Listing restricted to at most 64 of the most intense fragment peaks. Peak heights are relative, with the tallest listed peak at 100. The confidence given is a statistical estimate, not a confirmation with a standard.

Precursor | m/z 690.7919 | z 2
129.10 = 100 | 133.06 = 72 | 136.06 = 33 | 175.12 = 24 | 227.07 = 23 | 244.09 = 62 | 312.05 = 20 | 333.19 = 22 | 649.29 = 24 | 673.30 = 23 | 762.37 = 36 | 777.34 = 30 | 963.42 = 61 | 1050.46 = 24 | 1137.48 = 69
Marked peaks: 175.12 is y1 +R, 333.19 is y3 +AS, 649.29 is y6 +NSD, 777.34 is y7 +Q, 963.42 is y8 +W, 1050.46 is y9 +S, 1137.48 is y10 +S, 244.09 is b2 +DQ, 227.07 is b2-NH3
Candidate sequences:
1. DQSSWQNSDASR (0.99)
Molecular formula: C54H81N19O24; Precursor mass error: -0.7 ppm; Backbone bonds with an ion: 7 of 11; Measured neutral mass: 1379.569 Da; Residues the ladder does not order: D1-Q2, N7-D9, A10-S11

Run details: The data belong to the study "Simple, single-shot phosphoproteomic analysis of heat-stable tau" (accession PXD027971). The study covers Macaca mulatta and Rattus norvegicus. The peptides come from proteins digested with trypsin. The instrument was Q Exactive.